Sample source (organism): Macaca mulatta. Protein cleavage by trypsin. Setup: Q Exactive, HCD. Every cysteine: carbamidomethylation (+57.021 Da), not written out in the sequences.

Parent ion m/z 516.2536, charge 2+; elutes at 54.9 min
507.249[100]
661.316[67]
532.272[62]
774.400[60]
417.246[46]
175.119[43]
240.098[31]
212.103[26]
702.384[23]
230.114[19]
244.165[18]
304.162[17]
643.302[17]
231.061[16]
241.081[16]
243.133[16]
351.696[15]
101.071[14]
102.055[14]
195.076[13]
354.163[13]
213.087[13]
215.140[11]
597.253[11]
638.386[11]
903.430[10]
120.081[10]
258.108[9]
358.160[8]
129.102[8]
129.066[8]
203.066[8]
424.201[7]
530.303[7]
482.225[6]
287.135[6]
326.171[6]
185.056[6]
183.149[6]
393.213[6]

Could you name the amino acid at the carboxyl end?
Arginine, symbol R.

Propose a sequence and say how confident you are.
QELEDLER, 99%

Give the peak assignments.
101.07 → a1
102.06 → imm. E
175.12 → y1
215.14 → int(EL-CO)
230.11 → a2
240.10 → b2-H2O
241.08 → b2-NH3
243.13 → int(EL)
258.11 → b2
287.14 → y2-NH3
304.16 → y2
354.16 → b3-NH3
358.16 → int(LED)
417.25 → y3
482.23 → b4-H2O
507.25 → parent-H2O++
532.27 → y4
597.25 → b5-H2O
643.30 → y5-H2O
661.32 → y5
774.40 → y6

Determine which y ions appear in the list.
y1, y2, y3, y4, y5 and y6.

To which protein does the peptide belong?
Dickkopf-related protein 3 (DKK3, F6WNA0), residues 319 to 326; number of other genes with the same peptide: 1.

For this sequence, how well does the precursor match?
The computed m/z is 516.2538; the error is therefore -0.4 ppm.

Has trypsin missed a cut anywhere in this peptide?
Zero.